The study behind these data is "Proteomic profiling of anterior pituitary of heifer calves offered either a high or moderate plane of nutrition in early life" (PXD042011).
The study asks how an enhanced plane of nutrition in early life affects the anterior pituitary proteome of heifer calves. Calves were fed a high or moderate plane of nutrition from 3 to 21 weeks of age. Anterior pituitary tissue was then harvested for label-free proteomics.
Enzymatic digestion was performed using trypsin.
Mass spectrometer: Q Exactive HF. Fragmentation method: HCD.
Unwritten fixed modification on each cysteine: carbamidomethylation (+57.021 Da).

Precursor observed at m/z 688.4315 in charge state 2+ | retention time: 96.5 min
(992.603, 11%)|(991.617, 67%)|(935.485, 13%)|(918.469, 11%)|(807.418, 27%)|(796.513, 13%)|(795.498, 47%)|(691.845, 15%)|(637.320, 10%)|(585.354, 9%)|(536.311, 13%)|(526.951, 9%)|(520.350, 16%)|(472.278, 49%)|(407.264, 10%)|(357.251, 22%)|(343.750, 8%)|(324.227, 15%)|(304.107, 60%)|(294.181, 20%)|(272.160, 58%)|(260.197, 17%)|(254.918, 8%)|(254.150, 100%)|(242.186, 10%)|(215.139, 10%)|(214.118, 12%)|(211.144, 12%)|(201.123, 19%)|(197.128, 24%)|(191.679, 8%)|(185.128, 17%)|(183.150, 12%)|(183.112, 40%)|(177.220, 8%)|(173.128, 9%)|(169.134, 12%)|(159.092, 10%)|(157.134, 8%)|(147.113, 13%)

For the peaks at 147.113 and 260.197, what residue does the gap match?
The spacing comes out at 113.084. That corresponds to leucine or isoleucine (L/I), residue mass 113.084.

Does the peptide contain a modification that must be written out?
Modifications to report: none.

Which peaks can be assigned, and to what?
254.150	b3-H2O
991.617	y9
272.160	b3
472.278	y4
795.498	y7
183.112	b2-H2O
197.128	int. PV
294.181	int. PVP
201.123	b2
185.128	int. AL
260.197	y2
520.350	int. PVPII
324.227	int. PII
147.113	y1
536.311	int. PIIPD
211.144	int. LP
183.150	int. LP-CO
169.134	int. PV-CO
242.186	y2-H2O
407.264	int. LPVP
585.354	y5
173.128	a2
157.134	int. AL-CO

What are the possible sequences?
LSALPVPIIPDLK
How sure: firm

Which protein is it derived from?
High mobility group nucleosome binding domain 5 (HMGN5, A0A3Q1LWS9), residues 23 to 35; the same sequence is also encoded elsewhere (other genes: 1).

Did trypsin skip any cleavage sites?
Missed cleavages: none.

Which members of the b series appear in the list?
b2 and b3.